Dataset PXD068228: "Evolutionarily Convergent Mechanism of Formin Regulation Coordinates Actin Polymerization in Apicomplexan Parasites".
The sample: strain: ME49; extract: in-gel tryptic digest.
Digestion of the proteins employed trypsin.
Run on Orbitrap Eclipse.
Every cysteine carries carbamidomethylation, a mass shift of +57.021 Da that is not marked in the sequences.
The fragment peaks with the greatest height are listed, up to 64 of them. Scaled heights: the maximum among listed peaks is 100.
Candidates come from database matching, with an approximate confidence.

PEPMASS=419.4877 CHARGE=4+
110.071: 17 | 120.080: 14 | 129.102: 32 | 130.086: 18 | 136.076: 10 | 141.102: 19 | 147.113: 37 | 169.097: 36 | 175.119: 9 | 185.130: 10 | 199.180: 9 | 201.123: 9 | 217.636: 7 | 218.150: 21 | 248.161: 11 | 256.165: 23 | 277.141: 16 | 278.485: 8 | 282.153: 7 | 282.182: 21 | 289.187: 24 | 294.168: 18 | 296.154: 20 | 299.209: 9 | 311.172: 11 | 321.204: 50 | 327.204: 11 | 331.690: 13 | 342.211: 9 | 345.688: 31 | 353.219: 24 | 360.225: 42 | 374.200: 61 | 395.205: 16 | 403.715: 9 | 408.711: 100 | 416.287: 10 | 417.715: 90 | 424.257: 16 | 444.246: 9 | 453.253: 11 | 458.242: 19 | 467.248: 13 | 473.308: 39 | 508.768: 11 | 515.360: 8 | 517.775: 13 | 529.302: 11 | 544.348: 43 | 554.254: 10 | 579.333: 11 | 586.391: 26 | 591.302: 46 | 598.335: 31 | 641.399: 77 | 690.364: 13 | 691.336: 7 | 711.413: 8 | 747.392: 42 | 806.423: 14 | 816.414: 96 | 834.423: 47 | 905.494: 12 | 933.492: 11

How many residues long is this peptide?
A total of 17 residues.

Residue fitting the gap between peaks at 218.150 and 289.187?
Subtraction gives 71.037, which matches the residue mass of alanine (A) (71.037).

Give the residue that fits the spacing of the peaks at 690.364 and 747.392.
The distance between the peaks is 57.028, which fits the residue mass of glycine (G), 57.021.

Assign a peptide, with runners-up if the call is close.
HRPAEVGSVTPAIAAAK
Probability: 99%

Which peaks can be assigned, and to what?
b8-H2O²⁺ 408.711; b8-H2O 816.414; b8²⁺ 417.715; y7 641.399; b7²⁺ 374.200; y7²⁺ 321.204; b8 834.423; b5 591.302; y6 544.348; y4 360.225; b7 747.392; y5 473.308; y1 147.113; internal-PA 169.097; y1-H2O 129.102; b6²⁺ 345.688; y13-H2O²⁺ 598.335; y3 289.187; internal-PAIA 353.219; internal-AIA 256.165; internal-PAI 282.182; y2 218.150; b5²⁺ 296.154; internal-PA-CO 141.102; b9-H2O²⁺ 458.242; b2 294.168; y1-NH3 130.086; imm. H 110.071; internal-PAIAA 424.257; b2-NH3 277.141; a8 806.423; b10²⁺ 517.775; b9²⁺ 467.248; b6 690.364; a9 905.494; internal-AIAA 327.204; b10-H2O²⁺ 508.768; b9 933.492; internal-AI 185.130; b4-H2O 444.246; y2-NH3 201.123

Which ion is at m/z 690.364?
m/z 690.364 is assigned as b6, that is, the first 6 residues (HRPAEV), charge 1+.

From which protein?
Uncharacterized protein (TGME49_289970, S8F3D1), residues 38 to 54.